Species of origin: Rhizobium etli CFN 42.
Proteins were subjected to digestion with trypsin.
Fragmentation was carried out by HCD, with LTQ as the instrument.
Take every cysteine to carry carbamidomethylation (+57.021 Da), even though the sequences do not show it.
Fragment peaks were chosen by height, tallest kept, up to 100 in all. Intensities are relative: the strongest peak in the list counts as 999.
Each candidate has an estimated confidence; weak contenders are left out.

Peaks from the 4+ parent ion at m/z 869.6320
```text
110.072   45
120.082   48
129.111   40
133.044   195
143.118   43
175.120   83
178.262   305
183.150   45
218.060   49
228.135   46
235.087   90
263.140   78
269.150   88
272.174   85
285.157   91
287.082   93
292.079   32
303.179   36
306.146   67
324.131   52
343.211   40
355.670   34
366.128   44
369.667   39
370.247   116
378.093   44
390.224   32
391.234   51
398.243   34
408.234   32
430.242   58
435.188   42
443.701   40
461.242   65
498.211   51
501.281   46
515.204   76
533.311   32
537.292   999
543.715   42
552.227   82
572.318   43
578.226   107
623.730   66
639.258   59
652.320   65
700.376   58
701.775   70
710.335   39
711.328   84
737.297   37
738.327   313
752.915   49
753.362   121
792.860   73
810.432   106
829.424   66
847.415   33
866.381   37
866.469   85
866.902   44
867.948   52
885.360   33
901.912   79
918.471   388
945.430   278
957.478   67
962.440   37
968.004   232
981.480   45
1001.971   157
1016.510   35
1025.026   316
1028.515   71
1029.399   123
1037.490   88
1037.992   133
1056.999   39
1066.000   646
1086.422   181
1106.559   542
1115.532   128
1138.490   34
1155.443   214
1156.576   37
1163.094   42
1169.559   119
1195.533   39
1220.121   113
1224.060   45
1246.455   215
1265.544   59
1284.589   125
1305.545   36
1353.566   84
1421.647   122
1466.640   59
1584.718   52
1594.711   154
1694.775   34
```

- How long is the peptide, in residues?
  Its length is 31 residues.

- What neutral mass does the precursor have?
  Subtract 1.00728 from the m/z and multiply the result by 4: 3474.499 Da.

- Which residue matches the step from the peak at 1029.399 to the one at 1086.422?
  Observed 57.023, residue mass 57.021, matched to glycine (G).

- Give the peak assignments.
  y1 +R 175.120, y2 +Q 303.179, y4 +PH 537.292, y4^2 269.150, y5 +D 652.320, y6 +T 753.362, y8 +DI 981.480, y10 +ST 1169.559, y11 +D 1284.589, y12 +H 1421.647, y12^2 711.328, y13 +Y 1584.718, y13^2 792.860, y15^2 +AF 901.912, y16^2 +S 945.430, y17^2 +L 1001.971, y18^2 +A 1037.490, y19^2 +G 1066.000, y20^2 +V 1115.532, y22^2 +GC 1224.060, b3 +DAH 324.131, b6 +PM(+15.99)A 639.258, b7 +V 738.327, b7^2 369.667, b8^2 +M 435.188, b9 +C 1029.399, b9^2 515.204, b10 +G 1086.422, b10^2 543.715, b11 +C 1246.455, b11^2 623.730, b13^2 +VG 701.775, b14^2 +A 737.297, b24^2 1305.545, y19-H2O^2 1056.999, a7 710.335, internal CG 218.060, internal VGA 228.135, internal MC 292.079, internal SAF 306.146, internal CGC 378.093, immonium H 110.072, immonium F 120.082, immonium C(cam) 133.044, y18^2+i 1037.992

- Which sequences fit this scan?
  DAHPM(+15.99)AVMCGCVGALSAFYHDSTDITDPHQR (prob. 99%)